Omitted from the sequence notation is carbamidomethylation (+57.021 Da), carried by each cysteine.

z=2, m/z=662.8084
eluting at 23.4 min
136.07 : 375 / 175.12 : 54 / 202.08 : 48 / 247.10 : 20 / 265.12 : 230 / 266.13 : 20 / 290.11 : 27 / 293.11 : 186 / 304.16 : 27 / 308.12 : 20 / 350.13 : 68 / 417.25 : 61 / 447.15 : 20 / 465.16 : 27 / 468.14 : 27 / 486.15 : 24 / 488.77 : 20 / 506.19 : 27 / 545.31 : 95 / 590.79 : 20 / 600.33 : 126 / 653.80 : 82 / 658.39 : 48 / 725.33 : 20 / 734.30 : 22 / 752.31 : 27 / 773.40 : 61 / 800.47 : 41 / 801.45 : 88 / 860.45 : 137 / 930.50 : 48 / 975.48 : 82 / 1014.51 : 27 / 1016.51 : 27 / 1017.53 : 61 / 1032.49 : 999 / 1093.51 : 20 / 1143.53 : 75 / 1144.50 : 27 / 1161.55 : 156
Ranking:
#1 YEGDSDIQLER (confidence 0.90)
Chemical formula: C55H85N15O23
Explained intensity: 79%
Bond coverage: 10 of 10
Source protein: Tubulin beta chain (CEY00_Acc16474, A0A2R6QJC4)
Location: 36-46
Protein's organism: Actinidia chinensis
Stretches of unproven order: none
Assigned peaks:
- 136.07: imm. Y
- 175.12: y1
- 265.12: a2
- 293.11: b2
- 304.16: y2
- 350.13: b3
- 417.25: y3
- 447.15: b4-H2O
- 465.16: b4
- 545.31: y4
- 653.80: precursor-H2O^2
- 658.39: y5
- 773.40: y6
- 860.45: y7
- 975.48: y8
- 1032.49: y9
- 1143.53: y10-H2O
- 1144.50: y10-NH3
- 1161.55: y10

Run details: The analysed material came from Actinidia chinensis. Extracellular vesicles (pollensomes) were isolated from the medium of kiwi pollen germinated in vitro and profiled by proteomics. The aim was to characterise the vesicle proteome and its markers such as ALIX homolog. Conditions of this sample: material: extracellular vesicles from pollen; treatment: germinated pollen; medium: germination medium (10% sucrose, boric acid, calcium nitrate). The peptides come from proteins digested with trypsin. Spectra from TripleTOF 6600.